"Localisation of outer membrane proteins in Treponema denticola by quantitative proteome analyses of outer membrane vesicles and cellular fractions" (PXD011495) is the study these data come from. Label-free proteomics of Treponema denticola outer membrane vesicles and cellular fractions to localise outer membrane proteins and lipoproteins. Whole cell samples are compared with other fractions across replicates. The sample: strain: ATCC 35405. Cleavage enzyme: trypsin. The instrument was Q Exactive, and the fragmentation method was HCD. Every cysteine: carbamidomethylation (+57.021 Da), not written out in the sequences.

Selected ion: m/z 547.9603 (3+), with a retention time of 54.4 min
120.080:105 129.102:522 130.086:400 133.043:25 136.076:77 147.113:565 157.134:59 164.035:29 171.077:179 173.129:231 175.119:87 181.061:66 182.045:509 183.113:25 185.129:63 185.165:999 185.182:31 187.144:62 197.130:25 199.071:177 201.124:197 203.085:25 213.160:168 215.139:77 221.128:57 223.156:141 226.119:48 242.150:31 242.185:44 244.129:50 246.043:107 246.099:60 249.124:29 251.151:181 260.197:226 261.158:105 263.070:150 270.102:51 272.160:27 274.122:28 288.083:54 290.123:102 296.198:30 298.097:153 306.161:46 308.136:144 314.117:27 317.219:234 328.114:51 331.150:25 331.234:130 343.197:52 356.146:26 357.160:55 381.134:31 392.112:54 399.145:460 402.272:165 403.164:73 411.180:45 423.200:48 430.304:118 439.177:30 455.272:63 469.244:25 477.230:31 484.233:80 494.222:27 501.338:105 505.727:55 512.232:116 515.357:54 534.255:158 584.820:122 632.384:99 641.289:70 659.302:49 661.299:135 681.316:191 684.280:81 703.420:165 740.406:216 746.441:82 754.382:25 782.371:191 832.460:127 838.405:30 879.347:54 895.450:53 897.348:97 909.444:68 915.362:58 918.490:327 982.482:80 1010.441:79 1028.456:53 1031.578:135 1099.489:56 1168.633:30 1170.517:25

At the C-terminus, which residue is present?
K, that is, lysine.

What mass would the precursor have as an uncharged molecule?
Applying (m/z − 1.00728) × 3 yields 1640.859 Da.

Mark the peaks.
147.11 -> y1+, 260.20 -> y2+, 331.23 -> y3+, 402.27 -> y4+, 515.36 -> y5+, 746.44 -> y8+, 918.49 -> y10+, 1031.58 -> y11+, 1168.63 -> y12+, 584.82 -> y12++, 213.16 -> b2+, 477.23 -> b9++, 129.10 -> y1-H2O+, 130.09 -> y1-NH3+, 242.19 -> y2-H2O+, 296.20 -> b3-H2O+, 512.23 -> b10-NH3++, 185.17 -> a2+, 272.16 -> internal SLA, 343.20 -> internal SLAA, 381.13 -> internal TCH-H2O, 399.15 -> internal TCH, 411.18 -> internal CHL, 423.20 -> internal HLGN(deam), 133.04 -> imm C(cam)

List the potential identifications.
* VITCHLGN(deam)GSSLAAIK (high)